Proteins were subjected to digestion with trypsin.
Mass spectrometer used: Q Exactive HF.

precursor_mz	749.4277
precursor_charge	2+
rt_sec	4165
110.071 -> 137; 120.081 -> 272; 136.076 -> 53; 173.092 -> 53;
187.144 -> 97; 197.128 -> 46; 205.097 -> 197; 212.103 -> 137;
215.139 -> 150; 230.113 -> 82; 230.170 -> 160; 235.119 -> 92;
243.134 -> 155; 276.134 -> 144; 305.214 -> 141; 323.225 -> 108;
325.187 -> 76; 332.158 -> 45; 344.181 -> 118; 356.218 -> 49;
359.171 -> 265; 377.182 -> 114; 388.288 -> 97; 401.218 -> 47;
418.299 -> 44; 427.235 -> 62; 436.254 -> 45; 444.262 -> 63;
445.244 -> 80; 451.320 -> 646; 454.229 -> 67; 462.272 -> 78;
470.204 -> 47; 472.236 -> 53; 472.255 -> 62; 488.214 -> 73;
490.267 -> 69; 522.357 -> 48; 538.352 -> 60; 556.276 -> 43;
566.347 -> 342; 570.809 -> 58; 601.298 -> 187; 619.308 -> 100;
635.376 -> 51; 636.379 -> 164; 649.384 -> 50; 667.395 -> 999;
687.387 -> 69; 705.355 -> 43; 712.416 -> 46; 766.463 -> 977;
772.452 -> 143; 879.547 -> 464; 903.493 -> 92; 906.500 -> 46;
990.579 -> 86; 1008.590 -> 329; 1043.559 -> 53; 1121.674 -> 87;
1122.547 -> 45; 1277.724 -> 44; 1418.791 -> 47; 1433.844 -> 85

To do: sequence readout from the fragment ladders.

With m/z 749.4277 and charge 2+, the precursor has a neutral mass of 1496.841 Da.

The y ions, taken from the C-terminus, build up from water plus a proton (19.018):
y1 451.320: +432.302 = K(+304.21)
y2 566.347: +115.027 = D
y3 667.395: +101.048 = T
y4 766.463: +99.068 = V
y5 879.547: +113.084 = L/I
y6 1008.590: +129.043 = E
y7 1121.674: +113.084 = L/I
Last y ion to whole peptide (MH+): 376.17 = an unresolved gap

b series, N-terminal residue first, counted from a proton (1.007):
b2 205.097: +204.090 = a gap, perhaps F + G
b3 276.134: +71.037 = A
b4 377.182: +101.048 = T
b5 490.267: +113.085 = L/I
b6 619.308: +129.041 = E

Together the steps give <gap 204.090>ATLELVTDK(tmtpro), with each open stretch written as its mass. L stands for leucine or isoleucine, which have the same mass.

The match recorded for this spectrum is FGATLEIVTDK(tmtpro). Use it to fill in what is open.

The gap of 204.090 is FG, calculated 204.090.
The peptide's calculated mass is 1496.841 Da.

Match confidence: 99%
Fragment matches:
- 120.081: F immonium
- 173.092: internal AT
- 187.144: internal TL-CO
- 197.128: internal TL-H2O
- 205.097: b2
- 212.103: internal GAT-H2O
- 215.139: internal TL
- 230.113: internal GAT
- 243.134: internal LE
- 276.134: b3
- 305.214: tag ion
- 344.181: internal TLE
- 356.218: internal LEI
- 359.171: b4-H2O
- 377.182: b4
- 451.320: y1
- 462.272: a5
- 472.255: b5-H2O
- 490.267: b5
- 566.347: y2
- 601.298: b6-H2O
- 619.308: b6
- 649.384: y3-H2O
- 667.395: y3
- 766.463: y4
- 879.547: y5
- 990.579: y6-H2O
- 1008.590: y6
- 1121.674: y7